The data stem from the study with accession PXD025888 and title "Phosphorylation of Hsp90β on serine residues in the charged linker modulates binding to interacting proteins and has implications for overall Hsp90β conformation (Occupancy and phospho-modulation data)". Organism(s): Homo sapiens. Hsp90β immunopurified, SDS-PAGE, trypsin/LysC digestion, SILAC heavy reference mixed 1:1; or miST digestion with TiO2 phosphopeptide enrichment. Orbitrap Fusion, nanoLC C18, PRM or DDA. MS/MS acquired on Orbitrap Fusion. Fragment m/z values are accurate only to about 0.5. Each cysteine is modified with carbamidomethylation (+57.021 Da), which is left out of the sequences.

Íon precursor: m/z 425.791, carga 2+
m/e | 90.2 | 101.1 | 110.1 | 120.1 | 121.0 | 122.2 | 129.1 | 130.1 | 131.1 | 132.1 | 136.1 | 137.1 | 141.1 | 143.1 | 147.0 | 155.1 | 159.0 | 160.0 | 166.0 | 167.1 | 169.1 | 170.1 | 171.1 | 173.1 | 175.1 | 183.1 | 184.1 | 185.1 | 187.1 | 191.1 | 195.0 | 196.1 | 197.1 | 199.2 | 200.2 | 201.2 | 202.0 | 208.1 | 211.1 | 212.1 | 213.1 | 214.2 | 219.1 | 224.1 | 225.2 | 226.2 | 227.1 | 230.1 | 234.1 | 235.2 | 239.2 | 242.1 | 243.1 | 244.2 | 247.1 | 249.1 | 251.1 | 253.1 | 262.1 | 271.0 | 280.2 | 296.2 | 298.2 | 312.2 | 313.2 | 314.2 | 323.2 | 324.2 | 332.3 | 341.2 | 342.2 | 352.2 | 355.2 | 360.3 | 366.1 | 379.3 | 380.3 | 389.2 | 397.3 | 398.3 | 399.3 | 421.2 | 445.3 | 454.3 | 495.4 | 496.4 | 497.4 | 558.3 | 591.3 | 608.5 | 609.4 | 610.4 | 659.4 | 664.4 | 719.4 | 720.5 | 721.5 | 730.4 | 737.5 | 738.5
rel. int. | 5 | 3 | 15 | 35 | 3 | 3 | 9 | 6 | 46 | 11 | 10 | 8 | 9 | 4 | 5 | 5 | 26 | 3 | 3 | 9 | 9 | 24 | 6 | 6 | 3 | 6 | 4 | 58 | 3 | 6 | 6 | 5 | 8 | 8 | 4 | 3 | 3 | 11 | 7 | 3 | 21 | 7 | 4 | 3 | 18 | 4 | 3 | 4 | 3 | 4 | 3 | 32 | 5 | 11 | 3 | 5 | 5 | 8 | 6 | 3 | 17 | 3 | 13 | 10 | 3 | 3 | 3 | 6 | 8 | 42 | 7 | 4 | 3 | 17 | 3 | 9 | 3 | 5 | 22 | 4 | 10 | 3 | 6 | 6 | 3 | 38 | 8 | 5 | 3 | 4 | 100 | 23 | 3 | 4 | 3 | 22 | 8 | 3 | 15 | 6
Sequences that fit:
- LQLVVLR[Label:13C(6)15N(4)]	secure
Modified residues: a heavy SILAC label on R7 | Theoretical neutral mass: 849.5675 Da | Share of listed intensity explained: 41% | Protein: Tight junction protein 2 (TJP2, Q9UDY2) | Residues: 377-383 | Residues whose order the peaks leave open: none
Fragment matches: 167.1 -> y1-H2O, 185.1 -> y1, 224.1 -> b2-H2O, 225.2 -> b2-NH3, 242.1 -> b2, 280.2 -> y2-H2O, 298.2 -> y2, 355.2 -> b3, 379.3 -> y3-H2O, 397.3 -> y3, 398.3 -> y3 isotope, 454.3 -> b4, 496.4 -> y4, 497.4 -> y4 isotope, 609.4 -> y5, 610.4 -> y5 isotope, 720.5 -> y6-NH3, 721.5 -> y6-NH3 isotope, 737.5 -> y6, 738.5 -> y6 isotope